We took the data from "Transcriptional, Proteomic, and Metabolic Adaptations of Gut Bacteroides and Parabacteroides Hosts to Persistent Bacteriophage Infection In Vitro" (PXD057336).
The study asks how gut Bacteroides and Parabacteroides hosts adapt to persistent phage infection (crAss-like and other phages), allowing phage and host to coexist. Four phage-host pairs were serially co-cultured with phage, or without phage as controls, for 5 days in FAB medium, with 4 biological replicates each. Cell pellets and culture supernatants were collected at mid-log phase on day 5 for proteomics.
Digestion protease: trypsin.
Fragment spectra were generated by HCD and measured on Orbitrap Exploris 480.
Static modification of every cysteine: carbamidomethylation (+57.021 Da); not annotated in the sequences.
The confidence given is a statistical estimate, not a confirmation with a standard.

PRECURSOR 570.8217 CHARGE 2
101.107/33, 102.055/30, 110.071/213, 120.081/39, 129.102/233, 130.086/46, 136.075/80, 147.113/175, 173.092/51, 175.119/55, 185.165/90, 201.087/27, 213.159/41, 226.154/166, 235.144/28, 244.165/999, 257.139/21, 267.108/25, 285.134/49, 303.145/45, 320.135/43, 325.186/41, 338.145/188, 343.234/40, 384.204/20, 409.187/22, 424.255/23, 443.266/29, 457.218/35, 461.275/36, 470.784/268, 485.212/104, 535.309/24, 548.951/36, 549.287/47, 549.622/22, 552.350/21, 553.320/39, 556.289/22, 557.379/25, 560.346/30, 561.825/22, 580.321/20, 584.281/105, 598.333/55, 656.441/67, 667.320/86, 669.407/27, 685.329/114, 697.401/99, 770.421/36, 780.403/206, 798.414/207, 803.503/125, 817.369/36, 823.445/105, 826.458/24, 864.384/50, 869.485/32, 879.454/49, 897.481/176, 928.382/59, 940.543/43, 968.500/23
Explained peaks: y1+ +K at 147.113, y2+ +P at 244.165, y3+ +V at 343.234, y7+ at 803.503, y8++ +H at 470.784, y9++ +E at 535.309, b2+ +AE at 201.087, b3+ +H at 338.145, b4+ +F at 485.212, b5+ +V at 584.281, b6+ +T at 685.329, b7+ +L at 798.414, b8+ +V at 897.481, y1-H2O+ at 129.102, y1-NH3+ at 130.086, y2-H2O+ at 226.154, b3-H2O+ at 320.135, b6-H2O+ at 667.320, b7-H2O+ at 780.403, a2+ at 173.092, a4+ at 457.218, a5+ at 556.289, a7+ at 770.421, a8+ at 869.485, internal LV-CO at 185.165, internal LV at 213.159, internal HF-CO at 257.139, internal EH at 267.108, internal HF at 285.134, internal HFV at 384.204, internal FVTL at 461.275, K immonium at 101.107, E immonium at 102.055, H immonium at 110.071, F immonium at 120.081
Peptide call: AEHFVTLVPK
Estimated confidence: 99%
Modified residues: none; Chemical formula: C54H85N13O14; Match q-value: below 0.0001; Observed mass: 1139.629 Da